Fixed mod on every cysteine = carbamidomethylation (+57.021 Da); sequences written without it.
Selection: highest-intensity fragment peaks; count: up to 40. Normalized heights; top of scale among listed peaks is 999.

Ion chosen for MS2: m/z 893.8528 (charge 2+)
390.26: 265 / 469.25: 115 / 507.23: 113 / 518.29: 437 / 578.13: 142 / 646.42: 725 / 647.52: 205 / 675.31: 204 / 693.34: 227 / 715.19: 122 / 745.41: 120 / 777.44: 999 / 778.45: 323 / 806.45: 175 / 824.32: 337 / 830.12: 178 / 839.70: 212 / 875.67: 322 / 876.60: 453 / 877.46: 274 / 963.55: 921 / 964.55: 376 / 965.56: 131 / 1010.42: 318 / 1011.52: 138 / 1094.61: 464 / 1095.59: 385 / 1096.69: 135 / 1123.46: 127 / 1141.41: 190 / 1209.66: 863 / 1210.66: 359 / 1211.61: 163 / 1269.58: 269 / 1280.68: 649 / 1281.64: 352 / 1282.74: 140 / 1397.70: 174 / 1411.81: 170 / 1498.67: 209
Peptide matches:
* AGCSMADMADMQQTNR | 99%
Modified residues: only the fixed ones
Chemical formula: C66H111N23O27S4
Monoisotopic mass: 1785.6903 Da
Mass error: +0.4 ppm
Intensity explained: 81%
Bonds covered: 10 of 15
Species: Bacillus subtilis
Order taken from the database: A1-G2, C3-S4, A9-D10, T14-R16
Peaks accounted for: y3 (390.26), b5 (507.23), y4 (518.29), y5 (646.42), y5 iso1 (647.52), b7-H2O (675.31), b7 (693.34), y6 (777.44), y6 iso1 (778.45), b8-H2O (806.45), b8 (824.32), y14++ (830.12), y8 (963.55), y8 iso1 (964.55), b10 (1010.42), b10 iso1 (1011.52), y9 (1094.61), y9 iso1 (1095.59), b11-H2O (1123.46), b11 (1141.41), y10 (1209.66), y10 iso1 (1210.66), b12 (1269.58), y11 (1280.68), y11 iso1 (1281.64), b13 (1397.70), y12 (1411.81), y13 or b14 (1498.67)

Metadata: Species: Bacillus subtilis subsp. subtilis str. 168. Recorded for this sample: strain: 168 trp+; material: cells (intracellular proteins); extract: Arg-C digest; method: LTQ Orbitrap Elite, CID. Peptide fragmentation: CID. MS2 resolution: low (0.5 m/z tolerance).